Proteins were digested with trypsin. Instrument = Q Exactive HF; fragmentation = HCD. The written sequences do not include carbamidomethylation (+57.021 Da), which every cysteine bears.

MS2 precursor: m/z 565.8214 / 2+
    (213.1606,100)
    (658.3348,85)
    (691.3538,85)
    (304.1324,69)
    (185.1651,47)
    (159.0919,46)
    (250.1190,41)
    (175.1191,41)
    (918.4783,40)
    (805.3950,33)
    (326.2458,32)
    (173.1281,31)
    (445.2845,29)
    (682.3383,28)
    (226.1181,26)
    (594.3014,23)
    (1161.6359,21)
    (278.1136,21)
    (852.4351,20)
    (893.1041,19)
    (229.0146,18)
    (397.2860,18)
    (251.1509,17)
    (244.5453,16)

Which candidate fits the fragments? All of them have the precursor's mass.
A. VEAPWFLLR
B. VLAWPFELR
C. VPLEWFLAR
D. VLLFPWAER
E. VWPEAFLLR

VLLFPWAER, labeled D. The matched b and y ions number 1 for A, 3 for B, 1 for C, 6 for D and 1 for E.

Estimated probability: 99%
Interpreted peaks: 159.0919 = imm W, 175.1191 = y1, 185.1651 = a2, 213.1606 = b2, 326.2458 = b3, 658.3348 = y5, 805.3950 = y6, 918.4783 = y7